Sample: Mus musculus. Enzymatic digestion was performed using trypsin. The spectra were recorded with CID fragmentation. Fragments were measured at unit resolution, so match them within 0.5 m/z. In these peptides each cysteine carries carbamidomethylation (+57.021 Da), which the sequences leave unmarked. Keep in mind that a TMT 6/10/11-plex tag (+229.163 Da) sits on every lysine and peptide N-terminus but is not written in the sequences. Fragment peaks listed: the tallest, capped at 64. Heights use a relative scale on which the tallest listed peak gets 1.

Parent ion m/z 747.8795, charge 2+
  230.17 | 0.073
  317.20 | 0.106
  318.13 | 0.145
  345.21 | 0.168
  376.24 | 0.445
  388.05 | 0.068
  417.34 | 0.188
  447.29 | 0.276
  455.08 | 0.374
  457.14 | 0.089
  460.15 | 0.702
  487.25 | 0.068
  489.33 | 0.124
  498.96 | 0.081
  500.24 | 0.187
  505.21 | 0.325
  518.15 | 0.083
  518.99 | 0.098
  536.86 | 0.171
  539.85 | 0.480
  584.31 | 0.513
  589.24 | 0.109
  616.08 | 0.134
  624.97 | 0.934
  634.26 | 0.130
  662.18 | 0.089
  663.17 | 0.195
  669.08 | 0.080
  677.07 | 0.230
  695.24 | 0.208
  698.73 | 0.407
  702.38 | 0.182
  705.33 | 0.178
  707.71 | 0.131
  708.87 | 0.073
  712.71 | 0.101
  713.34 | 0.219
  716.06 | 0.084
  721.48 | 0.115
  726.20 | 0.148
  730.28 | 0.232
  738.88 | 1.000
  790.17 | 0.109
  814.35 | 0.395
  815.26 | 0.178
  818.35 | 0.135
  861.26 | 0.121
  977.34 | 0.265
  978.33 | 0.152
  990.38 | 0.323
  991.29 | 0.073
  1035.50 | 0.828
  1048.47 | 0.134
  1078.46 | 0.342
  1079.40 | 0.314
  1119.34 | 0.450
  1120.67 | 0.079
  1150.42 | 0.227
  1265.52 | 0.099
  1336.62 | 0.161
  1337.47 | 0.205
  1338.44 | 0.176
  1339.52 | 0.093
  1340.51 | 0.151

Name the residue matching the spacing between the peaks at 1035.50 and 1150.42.
The spacing of 114.92 matches aspartate (D), whose residue mass is 115.03.

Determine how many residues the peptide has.
The peptide has 9 residues.

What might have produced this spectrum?
DDGCLAEEK
Match confidence: confident

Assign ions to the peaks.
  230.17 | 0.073 [unassigned]
  317.20 | 0.106 [a1]
  318.13 | 0.145 [unassigned]
  345.21 | 0.168 [b1]
  376.24 | 0.445 [y1]
  388.05 | 0.068 [unassigned]
  417.34 | 0.188 [unassigned]
  447.29 | 0.276 [unassigned]
  455.08 | 0.374 [unassigned]
  457.14 | 0.089 [unassigned]
  460.15 | 0.702 [b2]
  487.25 | 0.068 [y2-H2O]
  489.33 | 0.124 [unassigned]
  498.96 | 0.081 [unassigned]
  500.24 | 0.187 [unassigned]
  505.21 | 0.325 [y2]
  518.15 | 0.083 [y7++]
  518.99 | 0.098 [unassigned]
  536.86 | 0.171 [unassigned]
  539.85 | 0.480 [unassigned]
  584.31 | 0.513 [unassigned]
  589.24 | 0.109 [unassigned]
  616.08 | 0.134 [unassigned]
  624.97 | 0.934 [unassigned]
  634.26 | 0.130 [y3]
  662.18 | 0.089 [unassigned]
  663.17 | 0.195 [unassigned]
  669.08 | 0.080 [unassigned]
  677.07 | 0.230 [b4]
  695.24 | 0.208 [unassigned]
  698.73 | 0.407 [unassigned]
  702.38 | 0.182 [unassigned]
  705.33 | 0.178 [y4]
  707.71 | 0.131 [unassigned]
  708.87 | 0.073 [unassigned]
  712.71 | 0.101 [unassigned]
  713.34 | 0.219 [unassigned]
  716.06 | 0.084 [unassigned]
  721.48 | 0.115 [unassigned]
  726.20 | 0.148 [unassigned]
  730.28 | 0.232 [unassigned]
  738.88 | 1.000 [precursor-H2O++]
  790.17 | 0.109 [b5]
  814.35 | 0.395 [unassigned]
  815.26 | 0.178 [unassigned]
  818.35 | 0.135 [y5]
  861.26 | 0.121 [b6]
  977.34 | 0.265 [unassigned]
  978.33 | 0.152 [unassigned]
  990.38 | 0.323 [b7]
  991.29 | 0.073 [b7 13C]
  1035.50 | 0.828 [y7]
  1048.47 | 0.134 [unassigned]
  1078.46 | 0.342 [unassigned]
  1079.40 | 0.314 [unassigned]
  1119.34 | 0.450 [b8]
  1120.67 | 0.079 [unassigned]
  1150.42 | 0.227 [y8]
  1265.52 | 0.099 [unassigned]
  1336.62 | 0.161 [unassigned]
  1337.47 | 0.205 [unassigned]
  1338.44 | 0.176 [unassigned]
  1339.52 | 0.093 [unassigned]
  1340.51 | 0.151 [unassigned]

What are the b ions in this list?
b1, b2, b4, b5, b6, b7 and b8.

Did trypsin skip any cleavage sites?
The peptide contains none.

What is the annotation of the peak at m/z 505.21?
That peak, m/z 505.21, is y2: the last 2 residues (EK), charge 1+.

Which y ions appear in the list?
y1, y2, y3, y4, y5, y7 and y8.